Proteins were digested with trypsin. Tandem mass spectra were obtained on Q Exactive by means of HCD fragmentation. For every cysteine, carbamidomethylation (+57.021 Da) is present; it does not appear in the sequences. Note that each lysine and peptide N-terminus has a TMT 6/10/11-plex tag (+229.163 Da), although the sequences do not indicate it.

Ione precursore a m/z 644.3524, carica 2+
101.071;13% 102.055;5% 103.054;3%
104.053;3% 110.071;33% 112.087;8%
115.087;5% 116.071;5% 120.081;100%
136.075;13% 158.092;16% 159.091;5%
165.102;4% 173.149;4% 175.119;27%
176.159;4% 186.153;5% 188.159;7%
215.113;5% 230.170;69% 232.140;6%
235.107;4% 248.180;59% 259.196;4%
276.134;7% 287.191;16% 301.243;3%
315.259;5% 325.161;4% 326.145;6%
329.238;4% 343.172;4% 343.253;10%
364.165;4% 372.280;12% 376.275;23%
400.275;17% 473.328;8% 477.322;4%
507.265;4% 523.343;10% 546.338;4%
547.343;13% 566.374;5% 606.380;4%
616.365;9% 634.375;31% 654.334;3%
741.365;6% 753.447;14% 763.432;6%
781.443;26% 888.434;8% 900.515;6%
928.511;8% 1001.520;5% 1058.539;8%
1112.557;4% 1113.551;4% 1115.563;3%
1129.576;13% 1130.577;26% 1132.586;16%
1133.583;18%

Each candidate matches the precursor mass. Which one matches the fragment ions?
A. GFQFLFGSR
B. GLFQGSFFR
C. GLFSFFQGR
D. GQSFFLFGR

Choose C, GLFSFFQGR.

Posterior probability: 0.99
Assignments:
101.07 → Q immonium
112.09 → R-NH3 immonium
120.08 → F immonium
158.09 → y1-NH3
175.12 → y1
215.11 → y2-NH3
230.17 → cleaved tag
232.14 → y2
235.11 → internal FS
259.20 → a1
276.13 → internal FQ
287.19 → b1
343.17 → y3-NH3
372.28 → a2
400.28 → b2
507.27 → y4
547.34 → b3
606.38 → a4
616.37 → b4-H2O
634.38 → b4
654.33 → y5
741.37 → y6
753.45 → a5
763.43 → b5-H2O
781.44 → b5
888.43 → y7
900.52 → a6
928.51 → b6
1001.52 → y8